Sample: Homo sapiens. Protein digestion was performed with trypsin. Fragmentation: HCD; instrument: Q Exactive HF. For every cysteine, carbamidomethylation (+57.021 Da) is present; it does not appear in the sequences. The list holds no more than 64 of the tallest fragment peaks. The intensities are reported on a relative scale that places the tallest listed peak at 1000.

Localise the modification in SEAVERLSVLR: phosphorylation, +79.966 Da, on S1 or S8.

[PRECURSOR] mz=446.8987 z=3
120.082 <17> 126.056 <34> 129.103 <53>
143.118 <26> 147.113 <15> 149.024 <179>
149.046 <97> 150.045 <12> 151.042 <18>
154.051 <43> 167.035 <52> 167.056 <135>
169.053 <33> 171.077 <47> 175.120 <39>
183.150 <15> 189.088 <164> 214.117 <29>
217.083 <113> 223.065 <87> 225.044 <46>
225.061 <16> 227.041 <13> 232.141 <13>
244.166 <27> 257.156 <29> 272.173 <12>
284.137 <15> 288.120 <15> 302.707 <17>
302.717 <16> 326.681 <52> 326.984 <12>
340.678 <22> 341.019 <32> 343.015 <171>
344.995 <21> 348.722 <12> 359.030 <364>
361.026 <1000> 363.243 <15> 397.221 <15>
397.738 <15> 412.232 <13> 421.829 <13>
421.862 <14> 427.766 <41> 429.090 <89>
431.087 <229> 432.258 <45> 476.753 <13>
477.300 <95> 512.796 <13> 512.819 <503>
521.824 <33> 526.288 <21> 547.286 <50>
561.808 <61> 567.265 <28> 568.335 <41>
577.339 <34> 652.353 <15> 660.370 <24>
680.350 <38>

The location is S8: SEAVERLS[+79.9663]VLR. On the basis of b2 at 217.083, y8^2+ at 526.288 and y9^2+ at 561.808, the site that fits is S8, not S1.

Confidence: 0.99
Fragment assignments: 512.819: y9-H3PO4^2+, 189.088: a2, 217.083: b2, 477.300: y8-H3PO4^2+, 561.808: y9^2+, 427.766: y7-H3PO4^2+, 175.120: y1, 577.339: y10-H3PO4^2+, 526.288: y8^2+, 363.243: y6-H3PO4^2+, 288.120: b3, 412.232: y6^2+, 476.753: y7^2+